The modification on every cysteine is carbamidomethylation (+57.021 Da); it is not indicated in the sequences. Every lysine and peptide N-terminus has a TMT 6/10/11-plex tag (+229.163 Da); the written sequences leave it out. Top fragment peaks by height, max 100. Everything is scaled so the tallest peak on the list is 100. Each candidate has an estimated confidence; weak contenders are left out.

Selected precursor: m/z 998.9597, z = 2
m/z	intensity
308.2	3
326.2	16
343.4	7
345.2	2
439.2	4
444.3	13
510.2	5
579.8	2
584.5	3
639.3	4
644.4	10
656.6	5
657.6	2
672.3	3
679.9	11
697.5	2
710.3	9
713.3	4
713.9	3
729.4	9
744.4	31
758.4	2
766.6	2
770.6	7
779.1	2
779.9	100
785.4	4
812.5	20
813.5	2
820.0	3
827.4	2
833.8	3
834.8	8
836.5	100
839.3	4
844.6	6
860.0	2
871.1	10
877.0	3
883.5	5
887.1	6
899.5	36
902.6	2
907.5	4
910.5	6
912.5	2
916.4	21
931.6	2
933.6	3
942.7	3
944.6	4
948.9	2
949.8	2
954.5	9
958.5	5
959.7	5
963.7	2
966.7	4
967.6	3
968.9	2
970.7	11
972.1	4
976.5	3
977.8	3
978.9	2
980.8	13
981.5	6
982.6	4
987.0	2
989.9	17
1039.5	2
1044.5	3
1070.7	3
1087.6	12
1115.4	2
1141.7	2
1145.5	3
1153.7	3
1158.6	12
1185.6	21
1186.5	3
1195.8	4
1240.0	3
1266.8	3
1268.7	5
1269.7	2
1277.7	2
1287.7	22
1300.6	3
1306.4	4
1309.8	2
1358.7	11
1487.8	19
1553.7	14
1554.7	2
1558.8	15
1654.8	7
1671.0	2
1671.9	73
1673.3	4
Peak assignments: y2+ +CF 326.2 | y3+ +I 439.2 | y4+ +A 510.2 | y5+ +E 639.3 | y6+ +A 710.3 | y8+ +AE 910.5 | y9+ +E 1039.5 | y14+ 1553.7 | y15+ +T 1654.8 | b1+ +L 343.4 | b2+ +T 444.3 | b5+ +PGC 758.4 | b7+ +EA 958.5 | b8+ +E 1087.6 | b9+ +A 1158.6 | b10+ +E 1287.7 | b11+ +A 1358.7 | b12+ +E 1487.8 | b13+ +A 1558.8 | b14+ +I 1671.9 | y2-H2O+ 308.2 | prec-H2O++ 989.9 | y14+ isotope 1554.7
Peptide: LTPGCEAEAEAEAICF 99%
Mods: only the fixed ones; Precursor mass error: -3.6 ppm; Share of listed intensity explained: 32%; Cleavages seen: 11 of 15; Species: Rattus norvegicus; Precursor neutral mass: 1995.905 Da; Termini: one end was not made by the enzyme; Stretches of unproven order: P3-C5, E6-A7, C15-F16

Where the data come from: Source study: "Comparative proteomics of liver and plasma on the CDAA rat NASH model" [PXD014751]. The sample derives from Rattus norvegicus. Experimental condition: strain: Han Wistar (RjHan:WI); time: 12 weeks on diet; diet: CDAA and CSAA animals mixed in one TMT plex. Digestion protease: trypsin. The instrument was Orbitrap Fusion Lumos, and the fragmentation method was CID. Fragment tolerance: 0.5 m/z.